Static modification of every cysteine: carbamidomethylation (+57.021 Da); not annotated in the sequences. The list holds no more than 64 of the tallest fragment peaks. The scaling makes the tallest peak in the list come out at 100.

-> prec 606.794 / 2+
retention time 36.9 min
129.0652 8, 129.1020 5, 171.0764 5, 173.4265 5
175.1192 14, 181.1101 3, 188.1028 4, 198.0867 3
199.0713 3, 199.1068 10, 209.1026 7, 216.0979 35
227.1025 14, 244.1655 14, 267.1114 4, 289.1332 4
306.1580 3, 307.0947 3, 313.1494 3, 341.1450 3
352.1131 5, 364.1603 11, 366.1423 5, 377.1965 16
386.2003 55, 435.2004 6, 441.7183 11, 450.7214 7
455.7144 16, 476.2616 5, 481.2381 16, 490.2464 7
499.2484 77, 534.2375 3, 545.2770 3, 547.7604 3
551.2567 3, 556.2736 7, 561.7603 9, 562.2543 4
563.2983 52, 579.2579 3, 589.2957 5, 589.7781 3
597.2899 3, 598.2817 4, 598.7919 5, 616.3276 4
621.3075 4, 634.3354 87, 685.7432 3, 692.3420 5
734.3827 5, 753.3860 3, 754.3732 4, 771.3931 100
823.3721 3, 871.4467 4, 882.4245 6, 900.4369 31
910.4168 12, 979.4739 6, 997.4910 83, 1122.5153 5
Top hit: TNPEHASVAMR, 0.99
Modifications: none
Molecular formula: C49H81N17O17S
Theoretical neutral mass: 1211.5717 Da
Intensity explained: 82%
Backbone bonds with an ion: 10 of 10
Source protein: RNA-binding protein 3 (RBM3, P98179)
Residues: 55-65
Annotated peaks:
| m/z | ion |
|---|---|
| 175.12 | y1 |
| 181.11 | internal-HA-CO |
| 188.10 | a2 |
| 198.09 | b2-H2O |
| 199.07 | b2-NH3 |
| 199.11 | internal-PE-CO |
| 209.10 | internal-HA |
| 216.10 | b2 |
| 227.10 | internal-PE |
| 267.11 | internal-EH |
| 289.13 | y2-NH3 |
| 306.16 | y2 |
| 313.15 | b3 |
| 341.15 | internal-NPE |
| 364.16 | internal-PEH |
| 377.20 | y3 |
| 386.20 | y7++ |
| 435.20 | internal-PEHA |
| 441.72 | y8-H2O++ |
| 450.72 | y8++ |
| 476.26 | y4 |
| 490.25 | y9-H2O++ |
| 499.25 | y9++ |
| 547.76 | y10-NH3++ |
| 551.26 | a5 |
| 556.27 | y10++ |
| 563.30 | y5 |
| 579.26 | b5 |
| 598.28 | precursor-NH3++ |
| 616.33 | y6-H2O |
| 634.34 | y6 |
| 753.39 | y7-H2O |
| 754.37 | y7-NH3 |
| 771.39 | y7 |
| 882.42 | y8-H2O |
| 900.44 | y8 |
| 979.47 | y9-H2O |
| 997.49 | y9 |

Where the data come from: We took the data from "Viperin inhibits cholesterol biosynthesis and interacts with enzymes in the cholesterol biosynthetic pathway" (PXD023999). The sample was prepared from Homo sapiens. The sample: strain: HEK293T; material: cells; genotype: 3x-FLAG-viperin overexpression; treatment: anti-FLAG pull-down; extract: anti-FLAG immunoprecipitation. Digested with trypsin. Spectra were recorded on Orbitrap Fusion using HCD fragmentation.